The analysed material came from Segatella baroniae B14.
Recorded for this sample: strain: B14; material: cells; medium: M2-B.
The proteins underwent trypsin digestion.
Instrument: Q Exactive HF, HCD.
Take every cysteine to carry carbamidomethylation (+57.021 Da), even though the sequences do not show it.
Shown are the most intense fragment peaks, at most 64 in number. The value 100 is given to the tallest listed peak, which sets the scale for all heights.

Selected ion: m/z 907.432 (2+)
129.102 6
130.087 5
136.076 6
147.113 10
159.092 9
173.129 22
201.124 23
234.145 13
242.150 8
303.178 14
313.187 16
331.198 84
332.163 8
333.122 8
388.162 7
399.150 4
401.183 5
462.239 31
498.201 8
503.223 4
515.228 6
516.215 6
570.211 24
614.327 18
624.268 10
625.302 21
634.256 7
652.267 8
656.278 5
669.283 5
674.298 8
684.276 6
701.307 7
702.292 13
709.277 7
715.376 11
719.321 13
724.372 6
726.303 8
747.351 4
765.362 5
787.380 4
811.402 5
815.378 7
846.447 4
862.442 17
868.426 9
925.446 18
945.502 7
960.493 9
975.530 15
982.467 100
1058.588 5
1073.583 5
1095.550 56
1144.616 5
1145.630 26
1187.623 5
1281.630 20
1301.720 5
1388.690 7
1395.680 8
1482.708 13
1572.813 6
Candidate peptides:
#1 SLMSNWLGGGSVYMPSK | 99%
PTMs: none
Calculated monoisotopic mass: 1812.8539 Da
Bond coverage: 15 of 16
Assignments: 147.11 [y1]; 234.15 [y2]; 331.20 [y3]; 462.24 [y4]; 625.30 [y5]; 724.37 [y6]; 811.40 [y7]; 868.43 [y8]; 925.45 [y9]; 982.47 [y10]; 1095.55 [y11]; 1281.63 [y12]; 1395.68 [y13]; 1482.71 [y14]; 201.12 [b2]; 332.16 [b3]; 719.32 [b6]; 129.10 [y1-H2O]; 130.09 [y1-NH3]; 313.19 [y3-H2O]; 401.18 [b4-H2O]; 515.23 [b5-H2O]; 516.22 [b5-NH3]; 701.31 [b6-H2O]; 702.29 [b6-NH3]; 815.38 [b7-NH3]; 173.13 [a2]; 333.12 [internal MSN]; 388.16 [internal SNW]; 136.08 [immonium Y]; 159.09 [immonium W]